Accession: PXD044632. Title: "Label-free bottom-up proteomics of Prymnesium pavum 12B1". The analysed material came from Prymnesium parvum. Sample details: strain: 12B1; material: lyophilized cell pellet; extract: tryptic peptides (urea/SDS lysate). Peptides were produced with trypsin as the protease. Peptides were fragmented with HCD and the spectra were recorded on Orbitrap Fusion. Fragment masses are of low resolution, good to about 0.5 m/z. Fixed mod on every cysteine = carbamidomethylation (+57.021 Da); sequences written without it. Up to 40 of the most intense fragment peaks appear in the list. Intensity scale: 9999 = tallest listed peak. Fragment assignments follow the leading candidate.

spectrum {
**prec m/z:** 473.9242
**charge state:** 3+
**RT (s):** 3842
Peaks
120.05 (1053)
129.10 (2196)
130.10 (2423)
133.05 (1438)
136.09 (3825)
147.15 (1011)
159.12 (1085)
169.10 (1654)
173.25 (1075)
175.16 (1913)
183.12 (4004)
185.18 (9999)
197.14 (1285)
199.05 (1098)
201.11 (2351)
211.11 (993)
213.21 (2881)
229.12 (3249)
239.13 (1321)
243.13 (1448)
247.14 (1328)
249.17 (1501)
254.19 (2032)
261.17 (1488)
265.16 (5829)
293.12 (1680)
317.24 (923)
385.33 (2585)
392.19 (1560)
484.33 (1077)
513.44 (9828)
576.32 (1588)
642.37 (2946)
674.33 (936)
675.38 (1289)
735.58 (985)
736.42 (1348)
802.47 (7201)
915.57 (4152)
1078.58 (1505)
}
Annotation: 147.15 (y(1) +K); 513.44 (y(4) +PLR); 642.37 (y(5) +E); 802.47 (y(6) +C); 915.57 (y(7) +L); 1078.58 (y(8) +Y); 213.21 (b(2) +IV); 129.10 (y(1)-18); 130.10 (y(1)-17); 185.18 (a(2)); 136.09 (imm(Y))
Likeliest peptide: IVEYLCEPLRK, 99%
Modified residues: only the fixed ones
Molecular formula: C64H106N16O18S
Calculated monoisotopic mass: 1418.7592 Da
Intensity explained: 49%
Bond coverage: 7 of 10
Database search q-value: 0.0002
Protein match: Beta-adaptin appendage C-terminal subdomain domain-containing protein (AB1Y20_007749, A0AB34IUV0)
Position in protein: 132-142
Species: Prymnesium parvum
Observed mass: 1418.751 Da
Stretches of unproven order: I1-V2, P8-R10